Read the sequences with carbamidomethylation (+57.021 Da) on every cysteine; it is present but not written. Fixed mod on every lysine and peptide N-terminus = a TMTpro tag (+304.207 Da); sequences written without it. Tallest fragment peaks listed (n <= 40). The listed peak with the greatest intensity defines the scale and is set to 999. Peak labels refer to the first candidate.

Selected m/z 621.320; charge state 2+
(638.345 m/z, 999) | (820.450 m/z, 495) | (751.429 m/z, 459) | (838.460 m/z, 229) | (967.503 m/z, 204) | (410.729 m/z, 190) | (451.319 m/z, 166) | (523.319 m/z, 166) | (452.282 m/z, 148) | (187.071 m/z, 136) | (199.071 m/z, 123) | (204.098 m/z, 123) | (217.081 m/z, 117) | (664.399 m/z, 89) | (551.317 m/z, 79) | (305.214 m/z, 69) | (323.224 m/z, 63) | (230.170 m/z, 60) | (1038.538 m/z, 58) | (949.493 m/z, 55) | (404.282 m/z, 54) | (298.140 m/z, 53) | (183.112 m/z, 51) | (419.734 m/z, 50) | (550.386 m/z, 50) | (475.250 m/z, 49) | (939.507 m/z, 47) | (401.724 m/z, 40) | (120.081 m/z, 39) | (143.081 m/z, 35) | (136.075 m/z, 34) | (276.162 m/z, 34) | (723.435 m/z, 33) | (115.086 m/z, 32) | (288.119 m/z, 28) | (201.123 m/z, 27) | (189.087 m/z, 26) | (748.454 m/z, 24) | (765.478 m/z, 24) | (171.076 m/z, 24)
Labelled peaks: 115.09 [int. AA-CO]; 120.08 [F immonium]; 143.08 [int. AA]; 183.11 [int. LS-H2O]; 187.07 [y2-NH3]; 189.09 [int. SE-CO]; 199.07 [int. SE-H2O]; 201.12 [int. LS]; 204.10 [y2]; 217.08 [int. SE]; 288.12 [int. SEA]; 305.21 [intact tag]; 452.28 [b1]; 523.32 [b2]; 638.35 [b3]; 723.44 [a4]; 751.43 [b4]; 820.45 [b5-H2O]; 838.46 [b5]; 939.51 [a6]; 949.49 [b6-H2O]; 967.50 [b6]; 1038.54 [b7]
Top candidate: FADLSEAAN
Conf.: 99%
Modified residues: only the fixed ones
Elemental formula: C48[13C]7H85N11[15N]2O19
Monoisotopic mass: 1240.6260 Da
Share of listed intensity explained: 77%
From protein: Vimentin (VIM, P08670)
Protein positions: 295-303
Species: Homo sapiens
Peptide ends: one end was not made by the enzyme

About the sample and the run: The sample analysed here came from Homo sapiens. The protease used was trypsin. MS instrument: Orbitrap Exploris 480 | fragmentation: HCD.